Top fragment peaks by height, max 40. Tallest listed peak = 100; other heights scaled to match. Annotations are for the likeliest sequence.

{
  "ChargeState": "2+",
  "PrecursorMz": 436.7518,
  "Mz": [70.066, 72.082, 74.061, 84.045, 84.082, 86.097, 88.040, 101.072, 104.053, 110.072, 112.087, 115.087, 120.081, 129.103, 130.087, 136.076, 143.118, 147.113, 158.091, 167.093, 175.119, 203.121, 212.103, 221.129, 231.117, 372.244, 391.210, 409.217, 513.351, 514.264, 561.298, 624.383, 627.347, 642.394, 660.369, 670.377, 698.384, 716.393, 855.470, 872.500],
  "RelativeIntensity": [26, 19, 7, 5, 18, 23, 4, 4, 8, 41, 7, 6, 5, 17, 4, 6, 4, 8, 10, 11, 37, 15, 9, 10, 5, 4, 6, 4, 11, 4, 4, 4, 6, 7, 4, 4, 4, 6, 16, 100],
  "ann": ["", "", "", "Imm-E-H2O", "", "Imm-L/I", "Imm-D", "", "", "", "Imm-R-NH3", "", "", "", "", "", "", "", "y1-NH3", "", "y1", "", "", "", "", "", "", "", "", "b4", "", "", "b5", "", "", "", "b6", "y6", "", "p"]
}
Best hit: RDELLAR
Probability correct: 95%
Next best: none found
Mods: none
Molecular formula: C36H65N13O12
Calculated monoisotopic mass: 871.4876 Da
Intensity explained: 42%
Bond coverage: 4 of 6
Neutral mass: 871.489 Da
Residues whose order the peaks leave open: D2-L4

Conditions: Species: Streptomyces rimosus subsp. rimosus. Sample details: material: cells. Digested with trypsin. Instrument: Q Exactive HF. Fragment peaks have been charge-reduced to 1+ wherever their charge could be determined.